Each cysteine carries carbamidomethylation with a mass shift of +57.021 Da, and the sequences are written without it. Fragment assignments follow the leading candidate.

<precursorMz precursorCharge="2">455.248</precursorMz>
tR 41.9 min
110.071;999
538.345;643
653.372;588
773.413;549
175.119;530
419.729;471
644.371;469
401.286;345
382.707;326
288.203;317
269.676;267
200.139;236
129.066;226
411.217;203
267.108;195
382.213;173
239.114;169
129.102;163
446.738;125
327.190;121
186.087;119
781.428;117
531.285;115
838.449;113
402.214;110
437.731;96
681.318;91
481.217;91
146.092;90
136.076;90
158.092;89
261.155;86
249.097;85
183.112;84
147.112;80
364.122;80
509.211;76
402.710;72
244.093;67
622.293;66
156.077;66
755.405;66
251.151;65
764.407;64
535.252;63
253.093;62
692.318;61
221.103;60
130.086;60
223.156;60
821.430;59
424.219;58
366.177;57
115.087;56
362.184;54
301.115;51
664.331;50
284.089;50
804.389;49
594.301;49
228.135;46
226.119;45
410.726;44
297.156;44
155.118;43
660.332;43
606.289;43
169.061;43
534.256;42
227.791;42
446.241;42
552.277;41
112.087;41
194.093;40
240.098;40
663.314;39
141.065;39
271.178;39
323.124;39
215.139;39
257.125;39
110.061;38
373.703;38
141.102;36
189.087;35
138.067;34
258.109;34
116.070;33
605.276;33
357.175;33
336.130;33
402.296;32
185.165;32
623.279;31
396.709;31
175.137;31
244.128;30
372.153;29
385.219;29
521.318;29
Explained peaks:
175.119 y1
288.203 y2
401.286 y3
538.345 y4
269.676 y4²⁺
653.372 y5
327.190 y5²⁺
781.428 y6
838.449 y7
419.729 y7²⁺
129.066 b2
257.125 b3
372.153 b4
509.211 b5
622.293 b6
158.092 y1-NH3
271.178 y2-NH3
521.318 y4-NH3
764.407 y6-NH3
382.213 y6-H2O²⁺
382.707 y6-NH3²⁺
821.430 y7-NH3
410.726 y7-H2O²⁺
411.217 y7-NH3²⁺
239.114 b3-H2O
240.098 b3-NH3
481.217 a5
594.301 a6
446.241 precursor-H2O²⁺
446.738 precursor-NH3²⁺
186.087 int. GQ
223.156 int. HL-CO
244.093 int. QD
251.151 int. HL
253.093 int. DH
301.115 int. GQD
366.177 int. DHL
110.071 imm H
112.087 imm R-NH3
Candidate peptides:
#1 AGQDHLLR [0.99]
Formula: C38H64N14O12; Calculated mass: 908.4828 Da; Intensity explained: 61%; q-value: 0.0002; Stretches of unproven order: none

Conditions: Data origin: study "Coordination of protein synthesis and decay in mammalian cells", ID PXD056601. Sample from Mus musculus. Proteins were subjected to digestion with trypsin. Tandem mass spectra were obtained on Orbitrap Exploris 480 by means of HCD fragmentation.